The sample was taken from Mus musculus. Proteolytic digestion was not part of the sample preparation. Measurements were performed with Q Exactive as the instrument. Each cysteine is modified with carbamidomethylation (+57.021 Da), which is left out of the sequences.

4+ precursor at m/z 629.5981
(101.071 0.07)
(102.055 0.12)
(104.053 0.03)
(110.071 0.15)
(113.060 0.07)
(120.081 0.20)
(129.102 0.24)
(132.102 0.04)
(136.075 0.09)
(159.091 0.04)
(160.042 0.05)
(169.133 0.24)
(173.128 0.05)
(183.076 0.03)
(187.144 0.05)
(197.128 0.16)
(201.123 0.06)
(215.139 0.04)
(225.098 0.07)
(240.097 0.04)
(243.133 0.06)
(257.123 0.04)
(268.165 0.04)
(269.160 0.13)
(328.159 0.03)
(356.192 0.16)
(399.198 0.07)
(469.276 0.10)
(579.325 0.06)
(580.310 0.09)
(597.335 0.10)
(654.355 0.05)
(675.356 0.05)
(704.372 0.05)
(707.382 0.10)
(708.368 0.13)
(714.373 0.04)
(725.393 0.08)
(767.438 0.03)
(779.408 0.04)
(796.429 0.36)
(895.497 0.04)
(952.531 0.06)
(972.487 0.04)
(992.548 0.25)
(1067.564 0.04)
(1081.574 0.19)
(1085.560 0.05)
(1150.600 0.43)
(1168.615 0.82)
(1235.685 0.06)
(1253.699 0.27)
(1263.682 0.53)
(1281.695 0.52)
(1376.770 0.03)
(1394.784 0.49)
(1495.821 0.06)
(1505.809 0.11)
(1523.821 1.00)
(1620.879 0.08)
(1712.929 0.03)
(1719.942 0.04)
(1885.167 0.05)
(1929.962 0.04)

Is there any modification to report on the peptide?
No modifications to list.

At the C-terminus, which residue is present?
L/I, leucine or isoleucine.

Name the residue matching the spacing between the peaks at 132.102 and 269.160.
Measured gap 137.058 versus residue mass 137.059: a match to histidine (H).

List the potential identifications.
  PVFHTRTIESILEPVAQQISHL [0.95]

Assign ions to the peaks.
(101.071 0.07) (Imm-Q)
(102.055 0.12) (Imm-E)
(104.053 0.03) (?)
(110.071 0.15) (Imm-H)
(113.060 0.07) (?)
(120.081 0.20) (Imm-F)
(129.102 0.24) (?)
(132.102 0.04) (y1+)
(136.075 0.09) (?)
(159.091 0.04) (?)
(160.042 0.05) (?)
(169.133 0.24) (a2+)
(173.128 0.05) (int(SI-CO))
(183.076 0.03) (?)
(187.144 0.05) (int(TI-CO))
(197.128 0.16) (b2+)
(201.123 0.06) (int(SI))
(215.139 0.04) (int(TI))
(225.098 0.07) (int(SH))
(240.097 0.04) (?)
(243.133 0.06) (int(IE))
(257.123 0.04) (int(QQ))
(268.165 0.04) (int(PVA))
(269.160 0.13) (y2+)
(328.159 0.03) (int(AQQ))
(356.192 0.16) (y3+)
(399.198 0.07) (?)
(469.276 0.10) (y4+)
(579.325 0.06) (y5-H2O+)
(580.310 0.09) (y5-NH3+)
(597.335 0.10) (y5+)
(654.355 0.05) (?)
(675.356 0.05) (?)
(704.372 0.05) (?)
(707.382 0.10) (y6-H2O+)
(708.368 0.13) (y6-NH3+)
(714.373 0.04) (?)
(725.393 0.08) (y6+)
(767.438 0.03) (?)
(779.408 0.04) (y7-NH3+)
(796.429 0.36) (y7+)
(895.497 0.04) (y8+)
(952.531 0.06) (b8+)
(972.487 0.04) (?)
(992.548 0.25) (y9+)
(1067.564 0.04) (?)
(1081.574 0.19) (b9+)
(1085.560 0.05) (?)
(1150.600 0.43) (b10-H2O+)
(1168.615 0.82) (b10+)
(1235.685 0.06) (?)
(1253.699 0.27) (a11+)
(1263.682 0.53) (b11-H2O+)
(1281.695 0.52) (b11+)
(1376.770 0.03) (b12-H2O+)
(1394.784 0.49) (b12+)
(1495.821 0.06) (a13+)
(1505.809 0.11) (b13-H2O+)
(1523.821 1.00) (b13+)
(1620.879 0.08) (b14+)
(1712.929 0.03) (?)
(1719.942 0.04) (b15+)
(1885.167 0.05) (?)
(1929.962 0.04) (?)